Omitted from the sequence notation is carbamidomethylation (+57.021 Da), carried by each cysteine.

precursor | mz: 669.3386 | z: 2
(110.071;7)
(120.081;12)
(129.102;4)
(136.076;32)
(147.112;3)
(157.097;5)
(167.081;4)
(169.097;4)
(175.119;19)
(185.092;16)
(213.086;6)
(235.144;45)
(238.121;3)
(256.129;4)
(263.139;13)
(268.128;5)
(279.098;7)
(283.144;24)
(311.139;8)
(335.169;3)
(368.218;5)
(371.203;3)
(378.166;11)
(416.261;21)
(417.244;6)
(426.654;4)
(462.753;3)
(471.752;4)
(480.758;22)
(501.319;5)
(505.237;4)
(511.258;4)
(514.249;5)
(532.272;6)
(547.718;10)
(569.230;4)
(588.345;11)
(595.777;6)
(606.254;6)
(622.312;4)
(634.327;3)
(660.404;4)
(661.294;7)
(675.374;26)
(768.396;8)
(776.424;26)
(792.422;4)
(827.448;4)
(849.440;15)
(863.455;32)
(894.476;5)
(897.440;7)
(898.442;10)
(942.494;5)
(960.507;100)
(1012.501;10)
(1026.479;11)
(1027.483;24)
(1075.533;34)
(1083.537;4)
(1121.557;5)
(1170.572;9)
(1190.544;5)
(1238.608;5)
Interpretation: VYDPSTSSLNVR
Reliability: 99%
Mods: none; Calculated monoisotopic mass: 1336.6623 Da; Precursor error: +0.3 ppm; Cleavages seen: 9 of 11; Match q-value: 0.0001; Source protein: Collagen alpha-1(XII) chain (COL12A1, F1N401); Protein positions: 1854-1865; Taxon: Bos taurus; Order not shown by the fragments: L9-V11
Peaks accounted for:
- 175.119: y1 +R
- 501.319: y4 +LNV
- 588.345: y5 +S
- 675.374: y6 +S
- 776.424: y7 +T
- 863.455: y8 +S
- 960.507: y9 +P
- 480.758: y9²⁺
- 1075.533: y10 +D
- 1238.608: y11 +Y
- 263.139: b2 +VY
- 378.166: b3 +D
- 371.203: y3-NH3
- 942.494: y9-H2O
- 471.752: y9-H2O²⁺
- 235.144: a2
- 157.097: internal PS-CO
- 167.081: internal PS-H2O
- 185.092: internal PS
- 213.086: internal DP
- 279.098: internal YD
- 136.076: immonium Y
Further peaks fit a co-eluting peptide: FYEEVHDLER [z=2] - b2 311.139, y3 417.244, y4 532.272, y6 768.396, y7 897.440, y8 1026.479

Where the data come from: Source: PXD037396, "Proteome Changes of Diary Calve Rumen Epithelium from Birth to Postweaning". In terms of species, the sample is from Bos taurus. Proteins were digested with trypsin. Mass spectrometer: Q Exactive HF. Fragmentation method: HCD.